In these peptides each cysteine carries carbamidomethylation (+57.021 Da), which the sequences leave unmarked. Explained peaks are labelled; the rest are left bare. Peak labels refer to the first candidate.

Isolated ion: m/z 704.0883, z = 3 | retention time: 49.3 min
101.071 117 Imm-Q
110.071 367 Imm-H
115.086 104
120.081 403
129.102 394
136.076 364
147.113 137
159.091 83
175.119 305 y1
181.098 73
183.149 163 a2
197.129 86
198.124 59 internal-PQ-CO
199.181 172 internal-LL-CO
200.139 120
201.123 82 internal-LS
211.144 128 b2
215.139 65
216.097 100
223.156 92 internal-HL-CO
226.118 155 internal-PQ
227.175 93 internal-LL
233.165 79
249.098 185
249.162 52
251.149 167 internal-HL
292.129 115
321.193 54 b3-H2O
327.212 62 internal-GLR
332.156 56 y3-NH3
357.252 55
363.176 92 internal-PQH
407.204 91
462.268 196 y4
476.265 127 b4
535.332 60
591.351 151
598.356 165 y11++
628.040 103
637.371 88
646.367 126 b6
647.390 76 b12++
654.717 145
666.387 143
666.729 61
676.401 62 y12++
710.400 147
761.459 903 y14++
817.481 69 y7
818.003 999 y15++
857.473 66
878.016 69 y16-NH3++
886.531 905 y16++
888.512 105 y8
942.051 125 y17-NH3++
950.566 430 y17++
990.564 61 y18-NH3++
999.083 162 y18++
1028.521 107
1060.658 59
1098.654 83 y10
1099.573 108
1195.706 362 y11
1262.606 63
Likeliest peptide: LPQHLGLRPPLALLELSSR
Probability correct: 0.99
Modified residues: none; Chemical formula: C96H164N28O25; Theoretical neutral mass: 2109.2422 Da; Mass error: +0.4 ppm; Matched intensity: 65%; Backbone bonds with an ion: 13 of 18; Precursor neutral mass: 2109.243 Da; Residues the ladder does not order: P10-L11, L13-E15, L16-S18

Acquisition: Sample conditions: run type: standard. The method of fragmentation was HCD. These are synthetic peptides, not a digest.